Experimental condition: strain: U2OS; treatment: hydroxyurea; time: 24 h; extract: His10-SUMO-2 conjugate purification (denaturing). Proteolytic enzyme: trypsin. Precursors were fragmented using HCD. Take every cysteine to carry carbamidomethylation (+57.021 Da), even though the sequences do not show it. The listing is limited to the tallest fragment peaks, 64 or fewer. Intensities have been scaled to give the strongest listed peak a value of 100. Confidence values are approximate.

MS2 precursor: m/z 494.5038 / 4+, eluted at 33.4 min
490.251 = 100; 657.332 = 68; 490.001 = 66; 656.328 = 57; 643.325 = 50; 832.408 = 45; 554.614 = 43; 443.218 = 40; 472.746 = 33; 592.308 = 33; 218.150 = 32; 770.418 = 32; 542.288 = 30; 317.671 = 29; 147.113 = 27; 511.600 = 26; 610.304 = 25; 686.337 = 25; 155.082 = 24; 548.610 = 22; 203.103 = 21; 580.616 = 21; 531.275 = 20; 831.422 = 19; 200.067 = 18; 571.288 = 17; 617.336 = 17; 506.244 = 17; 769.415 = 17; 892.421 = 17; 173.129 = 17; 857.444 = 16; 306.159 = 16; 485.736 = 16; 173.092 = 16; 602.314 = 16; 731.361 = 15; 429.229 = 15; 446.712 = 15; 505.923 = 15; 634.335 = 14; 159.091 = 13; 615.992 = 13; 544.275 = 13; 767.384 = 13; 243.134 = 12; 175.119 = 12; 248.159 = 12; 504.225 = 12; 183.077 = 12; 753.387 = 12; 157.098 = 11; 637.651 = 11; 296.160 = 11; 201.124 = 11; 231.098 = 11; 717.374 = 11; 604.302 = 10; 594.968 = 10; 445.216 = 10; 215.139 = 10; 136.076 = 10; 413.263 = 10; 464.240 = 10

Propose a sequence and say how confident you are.
EALEQRKLDEEMREAK (prob. 99%)

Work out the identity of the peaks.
{"y1": 147.113, "a2": 173.092, "b2-H2O": 183.077, "y2-NH3": 201.124, "int. LE-CO": 215.139, "y2": 218.150, "int. LE": 243.134, "b3-H2O": 296.160, "y5(2+)": 317.671, "int. QRK": 413.263, "b4": 443.218, "y7(2+)": 446.712, "p-H2O(4+)": 490.001, "p-NH3(4+)": 490.251, "y8(2+)": 504.225, "y12(3+)": 511.600, "b9(2+)": 542.288, "y13(3+)": 554.614, "y14(3+)": 592.308, "b15(3+)": 610.304, "y15(3+)": 615.992, "y5": 634.335, "y13(2+)": 831.422, "y7": 892.421}

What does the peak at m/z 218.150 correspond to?
The peak at m/z 218.150 is y2: the last 2 residues (AK), charge 1+.

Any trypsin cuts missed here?
Yes, 3: after R6, K7 and R13.